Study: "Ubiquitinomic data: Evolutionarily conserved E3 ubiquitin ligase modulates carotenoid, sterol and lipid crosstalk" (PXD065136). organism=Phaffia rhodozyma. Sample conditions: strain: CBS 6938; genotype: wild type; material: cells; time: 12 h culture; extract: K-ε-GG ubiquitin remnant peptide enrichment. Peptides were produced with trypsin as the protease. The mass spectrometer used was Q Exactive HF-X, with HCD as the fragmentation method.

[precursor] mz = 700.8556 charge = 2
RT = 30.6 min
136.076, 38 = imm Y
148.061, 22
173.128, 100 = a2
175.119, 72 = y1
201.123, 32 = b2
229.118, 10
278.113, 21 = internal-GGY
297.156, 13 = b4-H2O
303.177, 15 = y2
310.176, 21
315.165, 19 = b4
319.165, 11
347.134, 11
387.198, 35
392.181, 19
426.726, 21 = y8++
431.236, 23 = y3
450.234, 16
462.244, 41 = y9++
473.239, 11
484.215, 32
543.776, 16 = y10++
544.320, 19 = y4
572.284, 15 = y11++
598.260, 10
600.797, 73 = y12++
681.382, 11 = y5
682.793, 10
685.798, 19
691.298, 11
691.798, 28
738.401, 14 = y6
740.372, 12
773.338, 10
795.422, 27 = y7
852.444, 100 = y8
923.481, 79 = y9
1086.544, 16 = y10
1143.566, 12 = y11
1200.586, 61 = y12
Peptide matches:
1. SIGGYAGGGHLQQR (confidence 99%)
Formula: C59H93N21O19 | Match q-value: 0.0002 | Protein match: Arm repeat-containing protein (A0A0F7STL7) | Order not shown by the fragments: S1-I2